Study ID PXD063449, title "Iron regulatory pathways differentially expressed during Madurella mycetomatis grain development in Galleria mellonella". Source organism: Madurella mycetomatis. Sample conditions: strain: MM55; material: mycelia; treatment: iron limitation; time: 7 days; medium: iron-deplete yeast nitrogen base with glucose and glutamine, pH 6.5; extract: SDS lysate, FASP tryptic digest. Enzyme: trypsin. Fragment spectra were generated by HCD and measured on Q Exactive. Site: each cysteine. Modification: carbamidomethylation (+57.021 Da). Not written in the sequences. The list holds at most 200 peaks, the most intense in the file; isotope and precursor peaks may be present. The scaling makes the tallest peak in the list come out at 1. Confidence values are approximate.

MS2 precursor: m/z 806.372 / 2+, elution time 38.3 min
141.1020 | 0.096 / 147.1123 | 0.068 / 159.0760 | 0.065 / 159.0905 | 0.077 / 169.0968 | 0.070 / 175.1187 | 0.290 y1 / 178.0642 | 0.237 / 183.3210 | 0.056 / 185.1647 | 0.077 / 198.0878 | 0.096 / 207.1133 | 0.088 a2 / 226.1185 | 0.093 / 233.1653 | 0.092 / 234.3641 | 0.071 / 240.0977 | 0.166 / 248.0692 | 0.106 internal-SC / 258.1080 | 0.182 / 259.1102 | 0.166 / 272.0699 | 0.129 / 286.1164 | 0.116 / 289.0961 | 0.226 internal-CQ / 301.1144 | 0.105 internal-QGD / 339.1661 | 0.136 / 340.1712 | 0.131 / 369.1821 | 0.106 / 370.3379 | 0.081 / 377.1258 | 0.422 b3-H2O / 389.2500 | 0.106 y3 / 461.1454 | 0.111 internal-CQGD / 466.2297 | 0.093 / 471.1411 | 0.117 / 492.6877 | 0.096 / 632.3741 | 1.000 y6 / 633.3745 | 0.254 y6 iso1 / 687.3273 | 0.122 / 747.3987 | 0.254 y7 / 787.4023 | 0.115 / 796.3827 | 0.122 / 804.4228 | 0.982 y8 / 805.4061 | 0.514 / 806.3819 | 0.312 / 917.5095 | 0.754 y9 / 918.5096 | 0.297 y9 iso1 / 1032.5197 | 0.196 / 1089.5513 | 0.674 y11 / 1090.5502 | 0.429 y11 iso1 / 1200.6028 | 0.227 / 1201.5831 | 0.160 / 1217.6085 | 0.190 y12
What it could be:
#1 FSCQGDIGN[Deamidated]GSVTLR (prob. 99%)
Molecular formula: C66H106N20O25S; Cleavages seen: 8 of 14; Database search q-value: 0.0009; Protein match: DNA sliding clamp PCNA (MMYC01_204287, A0A175W3Y5); Position in protein: 169-183; Order not fixed by the main ion series: F1-C3, G5-D6, G10-V12, T13-L14